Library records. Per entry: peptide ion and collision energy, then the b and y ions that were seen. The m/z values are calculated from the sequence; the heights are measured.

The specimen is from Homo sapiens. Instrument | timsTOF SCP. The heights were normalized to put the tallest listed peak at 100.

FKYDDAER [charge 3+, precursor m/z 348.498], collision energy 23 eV
304.162;59 = y2 / 335.148;48 = b5++ / 375.199;94 = y3 / 439.234;60 = b3 / 448.709;88 = y7++
490.226;100 = y4 / 554.261;56 = b4 / 605.253;62 = y5 / 669.288;79 = b5 / 768.316;88 = y6

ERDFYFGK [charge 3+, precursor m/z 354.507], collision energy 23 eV
204.134;67 = y2 / 351.203;47 = y3 / 401.178;100 = b3 / 548.246;79 = b4 / 711.310;81 = b5

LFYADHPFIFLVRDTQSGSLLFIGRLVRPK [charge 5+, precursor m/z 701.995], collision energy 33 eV
261.160;28 = b2 / 306.713;6 = y5++ / 424.223;59 = b3 / 469.817;100 = y8++ / 599.893;48 = y10++
610.287;44 = b5 / 699.951;64 = y12++ / 728.462;50 = y13++ / 732.390;6 = b12++ / 747.346;23 = b6
836.007;56 = y15++ / 844.399;22 = b7 / 991.467;42 = b8 / 1098.050;55 = b19++

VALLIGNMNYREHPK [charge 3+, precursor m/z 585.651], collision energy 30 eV
244.166;8 = y2 / 284.197;58 = b3 / 381.224;54 = y3 / 397.281;53 = b4 / 537.761;17 = y8++
594.783;96 = y9++ / 623.293;64 = y10++ / 679.835;56 = y11++ / 681.429;34 = b7 / 736.377;85 = y12++
792.919;59 = y13++ / 828.438;88 = y14++ / 829.432;100 = y6 / 943.474;34 = y7 / 1358.663;39 = y11